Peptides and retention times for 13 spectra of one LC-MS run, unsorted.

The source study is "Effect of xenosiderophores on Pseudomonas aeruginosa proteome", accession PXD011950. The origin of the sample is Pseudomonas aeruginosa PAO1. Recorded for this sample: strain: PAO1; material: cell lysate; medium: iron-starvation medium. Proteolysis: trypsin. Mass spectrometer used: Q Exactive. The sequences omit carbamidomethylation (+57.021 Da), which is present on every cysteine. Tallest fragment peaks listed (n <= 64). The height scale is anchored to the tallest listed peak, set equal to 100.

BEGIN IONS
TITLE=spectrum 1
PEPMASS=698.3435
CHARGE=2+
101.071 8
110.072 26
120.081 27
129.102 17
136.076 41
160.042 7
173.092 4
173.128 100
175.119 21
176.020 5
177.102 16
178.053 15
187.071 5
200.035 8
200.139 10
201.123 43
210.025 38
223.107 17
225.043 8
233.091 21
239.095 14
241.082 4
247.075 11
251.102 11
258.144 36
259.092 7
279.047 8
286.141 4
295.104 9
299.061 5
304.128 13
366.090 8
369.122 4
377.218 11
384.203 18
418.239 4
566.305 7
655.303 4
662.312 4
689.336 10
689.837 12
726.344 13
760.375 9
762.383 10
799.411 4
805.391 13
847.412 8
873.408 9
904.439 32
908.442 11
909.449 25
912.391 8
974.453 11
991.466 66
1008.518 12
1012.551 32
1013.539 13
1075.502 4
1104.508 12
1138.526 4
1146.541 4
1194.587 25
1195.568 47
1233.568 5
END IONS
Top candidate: SLGFSGSDEEVIR, probability 99%
Assigned peaks: F immonium at 120.081 | a2 at 173.128 | y1 at 175.119 | b2 at 201.123 | int. EE-H2O at 241.082 | b3 at 258.144 | int. EE at 259.092 | p-H2O++ at 689.336 | p-H2O++ iso1 at 689.837 | y6 at 760.375 | y7 at 847.412 | y8 at 904.439 | y9 at 991.466 | y10 at 1138.526 | y11 at 1195.568
Probably mixed in: YSATTFAGHLAEE, 2+, precursor 698.82. Ions: b2 at 251.102 | y6 at 655.303 | y7 at 726.344 | y8 at 873.408 | y9 at 974.453 | y10 at 1075.502 | y11 at 1146.541 | y12 at 1233.568
Recorded at 86.7 min

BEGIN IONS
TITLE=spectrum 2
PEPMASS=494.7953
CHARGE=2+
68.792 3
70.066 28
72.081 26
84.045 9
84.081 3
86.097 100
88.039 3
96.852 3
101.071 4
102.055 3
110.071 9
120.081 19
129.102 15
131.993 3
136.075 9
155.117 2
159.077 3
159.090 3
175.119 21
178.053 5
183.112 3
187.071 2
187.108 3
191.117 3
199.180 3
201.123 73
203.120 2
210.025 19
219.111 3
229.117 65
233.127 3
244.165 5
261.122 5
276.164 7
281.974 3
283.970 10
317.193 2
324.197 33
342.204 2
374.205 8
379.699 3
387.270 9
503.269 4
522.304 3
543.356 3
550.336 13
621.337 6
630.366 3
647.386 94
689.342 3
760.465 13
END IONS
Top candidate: DLLPYLVR, probability 99%
Assigned peaks: P immonium at 70.066 | V immonium at 72.081 | L/I immonium at 86.097 | a1 at 88.039 | Y immonium at 136.075 | y1 at 175.119 | a2 at 201.123 | b2 at 229.117 | int. PY-CO at 233.127 | int. PY at 261.122 | y5++ at 324.197 | b3 at 342.204 | int. LPY at 374.205 | y3 at 387.270 | y4 at 550.336 | y5-NH3 at 630.366 | y5 at 647.386 | y6 at 760.465
Recorded at 113.8 min

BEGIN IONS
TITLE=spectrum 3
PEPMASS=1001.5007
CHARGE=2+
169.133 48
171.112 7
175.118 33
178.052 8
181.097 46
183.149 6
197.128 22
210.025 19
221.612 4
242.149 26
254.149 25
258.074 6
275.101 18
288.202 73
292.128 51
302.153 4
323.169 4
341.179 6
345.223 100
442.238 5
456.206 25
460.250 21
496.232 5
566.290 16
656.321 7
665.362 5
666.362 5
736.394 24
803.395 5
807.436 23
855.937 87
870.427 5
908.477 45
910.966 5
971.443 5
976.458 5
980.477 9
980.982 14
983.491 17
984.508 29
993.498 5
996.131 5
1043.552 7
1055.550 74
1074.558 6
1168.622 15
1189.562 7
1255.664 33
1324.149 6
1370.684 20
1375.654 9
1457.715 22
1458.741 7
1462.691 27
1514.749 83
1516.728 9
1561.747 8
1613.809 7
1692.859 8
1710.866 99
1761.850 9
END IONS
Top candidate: YQPVGSDSLFTAAVYDLR, probability 99%
Assigned peaks: int. PV-CO at 169.133 | int. AV at 171.112 | y1 at 175.118 | int. PV at 197.128 | int. AAV at 242.149 | int. PVG at 254.149 | b2-NH3 at 275.101 | y2 at 288.202 | b2 at 292.128 | int. PVGS at 341.179 | int. PVGSD at 456.206 | y4 at 566.290 | y5 at 665.362 | y6 at 736.394 | y7 at 807.436 | y16++ at 855.937 | y8 at 908.477 | y17-H2O++ at 910.966 | y9 at 1055.550 | y10 at 1168.622 | y11 at 1255.664 | y12 at 1370.684 | y13 at 1457.715 | y14 at 1514.749 | y15 at 1613.809 | y16-H2O at 1692.859 | y16 at 1710.866
Recorded at 121.8 min

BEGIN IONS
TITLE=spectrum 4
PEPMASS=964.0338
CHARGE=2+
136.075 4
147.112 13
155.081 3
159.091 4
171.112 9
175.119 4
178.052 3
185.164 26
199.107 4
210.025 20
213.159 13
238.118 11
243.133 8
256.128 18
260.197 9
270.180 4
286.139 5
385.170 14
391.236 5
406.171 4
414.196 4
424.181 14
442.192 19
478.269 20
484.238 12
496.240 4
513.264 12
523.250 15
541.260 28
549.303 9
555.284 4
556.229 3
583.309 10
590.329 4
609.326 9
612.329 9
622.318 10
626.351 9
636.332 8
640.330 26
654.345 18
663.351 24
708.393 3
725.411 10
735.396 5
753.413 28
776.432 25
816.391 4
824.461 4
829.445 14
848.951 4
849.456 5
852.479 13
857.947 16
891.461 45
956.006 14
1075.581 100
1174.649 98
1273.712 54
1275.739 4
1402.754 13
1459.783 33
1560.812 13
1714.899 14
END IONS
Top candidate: LVGPTGEVVLADINASMLK, probability 99%
Assigned peaks: y1 at 147.112 | int. GP at 155.081 | int. PT-CO at 171.112 | a2 at 185.164 | int. PT at 199.107 | b2 at 213.159 | int. GPT-H2O at 238.118 | int. GPT at 256.128 | y2 at 260.197 | b3 at 270.180 | int. GEV at 286.139 | int. PTGE at 385.170 | y3 at 391.236 | int. ADIN at 414.196 | y4 at 478.269 | int. PTGEV at 484.238 | y5 at 549.303 | int. PTGEVV at 583.309 | a7 at 626.351 | b7-H2O at 636.332 | b7 at 654.345 | y6 at 663.351 | b8-H2O at 735.396 | b8 at 753.413 | y7 at 776.432 | y16++ at 829.445 | y17-H2O++ at 848.951 | y17-H2O++ iso1 at 849.456 | b9 at 852.479 | y17++ at 857.947 | y8 at 891.461 | y10 at 1075.581 | y11 at 1174.649 | y12 at 1273.712 | y13 at 1402.754 | y14 at 1459.783 | y15 at 1560.812 | y17 at 1714.899
Recorded at 121.5 min

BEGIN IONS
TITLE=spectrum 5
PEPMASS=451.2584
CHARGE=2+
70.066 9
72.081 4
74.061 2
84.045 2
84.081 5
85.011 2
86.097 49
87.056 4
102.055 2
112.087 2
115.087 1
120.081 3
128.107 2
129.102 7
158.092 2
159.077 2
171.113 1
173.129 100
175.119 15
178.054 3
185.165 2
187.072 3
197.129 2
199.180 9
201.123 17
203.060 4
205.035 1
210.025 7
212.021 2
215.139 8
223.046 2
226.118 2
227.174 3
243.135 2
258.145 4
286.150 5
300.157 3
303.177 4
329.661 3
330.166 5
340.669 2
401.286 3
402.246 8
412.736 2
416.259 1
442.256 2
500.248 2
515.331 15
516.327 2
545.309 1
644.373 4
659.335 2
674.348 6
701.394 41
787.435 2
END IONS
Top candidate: SLGELVQR, probability 99%
Assigned peaks: V immonium at 72.081 | E-H2O immonium at 84.045 | L/I immonium at 86.097 | E immonium at 102.055 | R-NH3 immonium at 112.087 | y1-NH3 at 158.092 | int. GE-CO at 159.077 | int. LG at 171.113 | a2 at 173.129 | y1 at 175.119 | int. GE at 187.072 | b2 at 201.123 | int. EL-CO at 215.139 | int. EL at 243.135 | b3 at 258.145 | y2-NH3 at 286.150 | int. LGE at 300.157 | y2 at 303.177 | y3 at 402.246 | p-H2O++ at 442.256 | y4 at 515.331 | y5 at 644.373 | y6 at 701.394
Recorded at 64.9 min

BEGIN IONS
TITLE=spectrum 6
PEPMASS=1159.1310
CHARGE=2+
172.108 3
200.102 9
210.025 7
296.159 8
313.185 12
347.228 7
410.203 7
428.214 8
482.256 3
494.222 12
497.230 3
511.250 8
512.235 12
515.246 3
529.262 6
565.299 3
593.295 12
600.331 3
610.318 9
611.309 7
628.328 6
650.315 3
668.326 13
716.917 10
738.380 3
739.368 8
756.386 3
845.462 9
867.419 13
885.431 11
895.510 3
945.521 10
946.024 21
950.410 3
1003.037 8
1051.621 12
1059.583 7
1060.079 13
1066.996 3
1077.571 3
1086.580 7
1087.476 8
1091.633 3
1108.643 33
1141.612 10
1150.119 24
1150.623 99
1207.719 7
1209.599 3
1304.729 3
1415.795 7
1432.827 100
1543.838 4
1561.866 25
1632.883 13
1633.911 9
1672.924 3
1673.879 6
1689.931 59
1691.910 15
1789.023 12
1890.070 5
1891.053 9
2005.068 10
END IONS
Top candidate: QAIDTVGAEPQVGPGPRPSISIK, probability 99%
Assigned peaks: a2 at 172.108 | b2 at 200.102 | b3-NH3 at 296.159 | b3 at 313.185 | y3 at 347.228 | b4-H2O at 410.203 | b4 at 428.214 | b5-H2O at 511.250 | b5-NH3 at 512.235 | b5 at 529.262 | a6 at 600.331 | b6-H2O at 610.318 | b6-NH3 at 611.309 | b6 at 628.328 | b7-NH3 at 668.326 | y14++ at 716.917 | b8-H2O at 738.380 | b8-NH3 at 739.368 | b8 at 756.386 | y17++ at 845.462 | b9-H2O at 867.419 | b9 at 885.431 | y19++ at 945.521 | y19++ iso1 at 946.024 | y20++ at 1003.037 | y10 at 1051.621 | y21++ at 1059.583 | y21++ iso1 at 1060.079 | b22-NH3++ at 1077.571 | y22-NH3++ at 1086.580 | y11-NH3 at 1091.633 | y11 at 1108.643 | p-H2O++ at 1150.119 | p-NH3++ at 1150.623 | y12 at 1207.719 | b12 at 1209.599 | y14-NH3 at 1415.795 | y14 at 1432.827 | y15-H2O at 1543.838 | y15 at 1561.866 | y16 at 1632.883 | y17-NH3 at 1672.924 | b17 at 1673.879 | y17 at 1689.931 | y18 at 1789.023 | y19 at 1890.070 | y20 at 2005.068
Recorded at 88.0 min

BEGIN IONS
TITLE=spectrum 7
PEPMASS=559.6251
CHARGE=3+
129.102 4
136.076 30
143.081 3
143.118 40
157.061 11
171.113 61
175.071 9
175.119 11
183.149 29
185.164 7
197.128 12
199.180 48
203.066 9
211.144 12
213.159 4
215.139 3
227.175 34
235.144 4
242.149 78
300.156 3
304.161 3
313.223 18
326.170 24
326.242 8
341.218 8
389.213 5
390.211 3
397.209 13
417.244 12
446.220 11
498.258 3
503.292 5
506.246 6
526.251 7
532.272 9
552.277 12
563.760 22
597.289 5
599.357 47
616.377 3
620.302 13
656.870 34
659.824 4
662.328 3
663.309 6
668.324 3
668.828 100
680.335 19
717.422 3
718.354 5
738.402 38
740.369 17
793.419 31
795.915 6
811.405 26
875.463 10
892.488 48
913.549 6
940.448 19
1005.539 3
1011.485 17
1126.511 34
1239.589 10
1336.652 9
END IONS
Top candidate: VAAVPLDAEAAHDIER, probability 99%
Assigned peaks: int. AA at 143.081 | a2 at 143.118 | b2 at 171.113 | y1 at 175.119 | int. PL-CO at 183.149 | int. VP at 197.128 | int. PL at 211.144 | b3 at 242.149 | int. LDA at 300.156 | y2 at 304.161 | a4 at 313.223 | int. PLD at 326.170 | b4 at 341.218 | int. PLDA at 397.209 | y3 at 417.244 | y9++ at 506.246 | int. PLDAE at 526.251 | y4 at 532.272 | y10++ at 563.760 | int. PLDAEA at 597.289 | y11++ at 620.302 | y12-H2O++ at 659.824 | y12++ at 668.828 | y6 at 740.369 | y7 at 811.405 | y8 at 940.448 | y9 at 1011.485 | y10 at 1126.511 | y11 at 1239.589 | y12 at 1336.652
Probably mixed in: SDYDGARPVTLLQSR, 3+, precursor 559.96. Ions: b2 at 203.066 | y3 at 390.211 | y4 at 503.292 | y5 at 616.377 | y6 at 717.422 | y8 at 913.549
Recorded at 81.3 min

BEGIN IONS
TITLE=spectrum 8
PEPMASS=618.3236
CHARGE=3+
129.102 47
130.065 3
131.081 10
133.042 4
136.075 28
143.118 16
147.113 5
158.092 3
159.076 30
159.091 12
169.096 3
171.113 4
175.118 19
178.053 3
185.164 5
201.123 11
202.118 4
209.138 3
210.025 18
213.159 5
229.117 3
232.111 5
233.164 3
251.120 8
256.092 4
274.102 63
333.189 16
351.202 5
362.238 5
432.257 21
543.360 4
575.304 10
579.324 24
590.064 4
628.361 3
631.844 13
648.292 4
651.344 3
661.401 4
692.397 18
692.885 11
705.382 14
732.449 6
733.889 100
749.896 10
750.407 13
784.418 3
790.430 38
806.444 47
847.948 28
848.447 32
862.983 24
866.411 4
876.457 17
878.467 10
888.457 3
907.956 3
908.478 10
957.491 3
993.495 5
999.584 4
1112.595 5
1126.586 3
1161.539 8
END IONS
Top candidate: TGDLGFLRDGELFVTGR, probability 99%
Assigned peaks: a2 at 131.081 | int. LG-CO at 143.118 | y1-NH3 at 158.092 | b2 at 159.076 | int. LG at 171.113 | y1 at 175.118 | int. VT at 201.123 | int. DL at 229.117 | b3-H2O at 256.092 | b3 at 274.102 | y3 at 333.189 | y4 at 432.257 | y10++ at 575.304 | y5 at 579.324 | y11++ at 631.844 | y6 at 692.397 | y12++ at 705.382 | y13++ at 733.889 | y14++ at 790.430 | y15++ at 847.948 | y15++ iso1 at 848.447 | y16++ at 876.457 | y8 at 878.467 | b9-H2O at 957.491 | y9 at 993.495 | b11 at 1161.539
Recorded at 125.2 min

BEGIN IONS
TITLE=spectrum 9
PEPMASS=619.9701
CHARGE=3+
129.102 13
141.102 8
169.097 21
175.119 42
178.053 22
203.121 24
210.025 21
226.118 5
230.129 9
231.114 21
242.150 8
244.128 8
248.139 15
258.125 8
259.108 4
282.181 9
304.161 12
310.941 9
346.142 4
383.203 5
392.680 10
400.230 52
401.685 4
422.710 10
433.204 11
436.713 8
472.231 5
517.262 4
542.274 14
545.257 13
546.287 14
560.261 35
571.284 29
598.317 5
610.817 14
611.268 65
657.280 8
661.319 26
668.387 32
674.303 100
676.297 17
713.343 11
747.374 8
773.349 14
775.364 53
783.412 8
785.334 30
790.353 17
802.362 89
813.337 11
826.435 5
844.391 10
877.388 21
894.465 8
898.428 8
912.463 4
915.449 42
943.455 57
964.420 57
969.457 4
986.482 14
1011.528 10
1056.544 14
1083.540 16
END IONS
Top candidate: MVDKSDVPALQNCPQR, probability 99%
Assigned peaks: int. PA-CO at 141.102 | int. PA at 169.097 | y1 at 175.119 | a2 at 203.121 | int. PQ at 226.118 | b2 at 231.114 | int. LQ at 242.150 | int. DK at 244.128 | int. PAL at 282.181 | b3 at 346.142 | y3-NH3 at 383.203 | y3 at 400.230 | y6++ at 401.685 | b8++ at 436.713 | b9++ at 472.231 | y9++ at 542.274 | y4 at 560.261 | y5-NH3 at 657.280 | y5 at 674.303 | b6 at 676.297 | a7 at 747.374 | b7 at 775.364 | y6-NH3 at 785.334 | y6 at 802.362 | y7-NH3 at 898.428 | y7 at 915.449 | b9 at 943.455 | y8-NH3 at 969.457 | y8 at 986.482 | b10 at 1056.544 | y9 at 1083.540
Recorded at 65.0 min

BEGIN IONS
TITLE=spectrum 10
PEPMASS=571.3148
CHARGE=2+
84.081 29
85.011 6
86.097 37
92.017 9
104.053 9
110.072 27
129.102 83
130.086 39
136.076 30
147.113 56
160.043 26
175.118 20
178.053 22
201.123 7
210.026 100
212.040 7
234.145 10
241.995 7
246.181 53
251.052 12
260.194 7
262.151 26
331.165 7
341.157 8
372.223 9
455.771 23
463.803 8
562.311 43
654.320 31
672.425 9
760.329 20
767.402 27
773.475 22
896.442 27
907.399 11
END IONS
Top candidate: SGSHTALIEVK, probability 99%
Assigned peaks: K-NH3 immonium at 84.081 | L/I immonium at 86.097 | H immonium at 110.072 | y1-H2O at 129.102 | y1-NH3 at 130.086 | y1 at 147.113 | y2 at 246.181 | y8++ at 455.771 | p-H2O++ at 562.311 | b7 at 654.320 | y6 at 672.425 | b8 at 767.402 | y7 at 773.475 | b9 at 896.442
Recorded at 54.0 min

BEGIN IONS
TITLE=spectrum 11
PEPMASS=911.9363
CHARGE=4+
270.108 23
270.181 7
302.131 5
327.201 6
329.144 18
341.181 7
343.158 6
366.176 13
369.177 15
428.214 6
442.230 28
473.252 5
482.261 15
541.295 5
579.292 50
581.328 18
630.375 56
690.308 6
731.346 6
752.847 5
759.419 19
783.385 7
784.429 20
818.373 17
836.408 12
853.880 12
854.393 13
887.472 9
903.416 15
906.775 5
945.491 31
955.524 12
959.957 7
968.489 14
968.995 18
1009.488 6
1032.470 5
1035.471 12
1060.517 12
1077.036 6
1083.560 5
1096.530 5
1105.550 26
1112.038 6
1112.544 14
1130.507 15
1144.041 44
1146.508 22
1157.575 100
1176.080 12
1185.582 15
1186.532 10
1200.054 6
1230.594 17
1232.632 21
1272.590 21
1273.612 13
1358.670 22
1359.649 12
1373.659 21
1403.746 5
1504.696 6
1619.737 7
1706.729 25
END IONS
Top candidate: VINDVSEMDKVQPGDVLVSDMTDPDWEPVMKR, probability 99%
Assigned peaks: int. PGD at 270.108 | b3 at 327.201 | int. NDV at 329.144 | int. PGDV at 369.177 | b4 at 442.230 | y7++ at 473.252 | int. PGDVL at 482.261 | b5 at 541.295 | y9++ at 579.292 | int. PGDVLV at 581.328 | y5 at 630.375 | y12++ at 752.847 | y6 at 759.419 | y14++ at 853.880 | y15++ at 903.416 | y7 at 945.491 | y16++ at 959.957 | y17++ at 1009.488 | y27+++ at 1035.471 | y8 at 1060.517 | y20++ at 1144.041 | y9 at 1157.575 | b11 at 1230.594 | y10 at 1272.590 | b12 at 1358.670 | y11 at 1373.659 | y12 at 1504.696 | y13 at 1619.737 | y14 at 1706.729
Recorded at 123.3 min

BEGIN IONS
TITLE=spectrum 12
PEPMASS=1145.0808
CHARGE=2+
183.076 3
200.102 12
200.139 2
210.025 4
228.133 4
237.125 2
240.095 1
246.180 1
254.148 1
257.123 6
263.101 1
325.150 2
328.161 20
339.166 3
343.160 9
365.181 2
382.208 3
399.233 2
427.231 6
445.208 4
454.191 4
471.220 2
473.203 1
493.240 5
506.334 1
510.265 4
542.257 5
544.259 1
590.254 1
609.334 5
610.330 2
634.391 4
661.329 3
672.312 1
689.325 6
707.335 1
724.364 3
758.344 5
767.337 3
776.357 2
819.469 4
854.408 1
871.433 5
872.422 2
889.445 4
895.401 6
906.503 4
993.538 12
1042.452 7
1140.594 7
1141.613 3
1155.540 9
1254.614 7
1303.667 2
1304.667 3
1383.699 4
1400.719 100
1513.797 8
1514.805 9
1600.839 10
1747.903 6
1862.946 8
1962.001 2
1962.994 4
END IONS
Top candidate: AQQVDFSIPYFSSGQQFIVK, probability 99%
Assigned peaks: b2-NH3 at 183.076 | b2 at 200.102 | int. QV-CO at 200.139 | int. QV at 228.133 | y2 at 246.180 | int. QQ at 257.123 | int. DF at 263.101 | b3 at 328.161 | int. QVD at 343.160 | a4 at 399.233 | b4 at 427.231 | int. QQVD at 471.220 | y4 at 506.334 | b5 at 542.257 | y5 at 634.391 | a6 at 661.329 | b6 at 689.325 | b7-H2O at 758.344 | b7 at 776.357 | y7 at 819.469 | b8-H2O at 871.433 | b8-NH3 at 872.422 | b8 at 889.445 | y8 at 906.503 | y9 at 993.538 | y10 at 1140.594 | y11 at 1303.667 | y12-NH3 at 1383.699 | y12 at 1400.719 | y13 at 1513.797 | y13 iso1 at 1514.805 | y14 at 1600.839 | y15 at 1747.903 | y16 at 1862.946 | y17 at 1962.001 | y17 iso1 at 1962.994
Recorded at 121.9 min

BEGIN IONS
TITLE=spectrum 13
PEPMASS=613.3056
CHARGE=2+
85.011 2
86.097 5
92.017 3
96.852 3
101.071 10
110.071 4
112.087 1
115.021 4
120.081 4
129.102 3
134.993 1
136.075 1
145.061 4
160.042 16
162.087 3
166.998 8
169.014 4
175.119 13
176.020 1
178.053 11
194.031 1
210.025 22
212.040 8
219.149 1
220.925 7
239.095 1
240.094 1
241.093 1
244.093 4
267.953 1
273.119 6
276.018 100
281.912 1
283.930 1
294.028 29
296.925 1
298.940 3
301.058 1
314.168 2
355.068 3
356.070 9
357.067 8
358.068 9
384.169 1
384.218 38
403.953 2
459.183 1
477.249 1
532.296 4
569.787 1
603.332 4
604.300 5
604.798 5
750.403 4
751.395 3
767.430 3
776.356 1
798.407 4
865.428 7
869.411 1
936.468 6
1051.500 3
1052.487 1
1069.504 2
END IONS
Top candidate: SGQADFAAFRR, probability 98%
Assigned peaks: Q immonium at 101.071 | R-NH3 immonium at 112.087 | F immonium at 120.081 | b2 at 145.061 | y1 at 175.119 | b3 at 273.119 | y6++ at 384.218 | b5 at 459.183 | y8++ at 477.249 | y4-NH3 at 532.296 | y10++ at 569.787 | y5-NH3 at 603.332 | p-H2O++ at 604.300 | p-NH3++ at 604.798 | y6-NH3 at 750.403 | y6 at 767.430 | y7-NH3 at 865.428 | y8-NH3 at 936.468 | b10 at 1051.500
Recorded at 69.9 min